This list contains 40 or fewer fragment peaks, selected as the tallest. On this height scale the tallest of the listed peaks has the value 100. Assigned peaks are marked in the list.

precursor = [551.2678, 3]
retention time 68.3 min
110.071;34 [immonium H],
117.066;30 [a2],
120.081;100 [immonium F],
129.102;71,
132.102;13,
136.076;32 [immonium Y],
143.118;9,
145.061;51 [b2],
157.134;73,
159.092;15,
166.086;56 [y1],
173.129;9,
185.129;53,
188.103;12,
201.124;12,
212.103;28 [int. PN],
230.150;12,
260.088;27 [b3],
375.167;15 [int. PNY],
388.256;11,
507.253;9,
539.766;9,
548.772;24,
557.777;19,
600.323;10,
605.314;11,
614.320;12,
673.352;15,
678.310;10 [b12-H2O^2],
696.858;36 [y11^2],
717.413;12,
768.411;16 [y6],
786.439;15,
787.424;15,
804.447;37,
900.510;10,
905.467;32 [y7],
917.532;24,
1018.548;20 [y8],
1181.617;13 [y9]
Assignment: SGDPNYLHRMTTLF
Assignment confidence: 0.99
Mods: none
Molecular formula: C73H110N20O22S
Mass error: -0.5 ppm
Bonds covered: 7 of 13
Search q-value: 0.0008
Protein match: Serine/threonine-protein phosphatase 2A 65 kDa regulatory subunit A alpha isoform (PPP2R1A, P30153)
Protein positions: 490-503

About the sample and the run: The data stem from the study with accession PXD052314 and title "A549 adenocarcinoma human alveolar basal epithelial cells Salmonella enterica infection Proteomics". Species listed for the study: Escherichia coli and Homo sapiens. Recorded for this sample: strain: A549; material: cells. No protease step here; the peptides were measured undigested. Acquisition details: instrument Orbitrap Exploris 480, fragmentation HCD.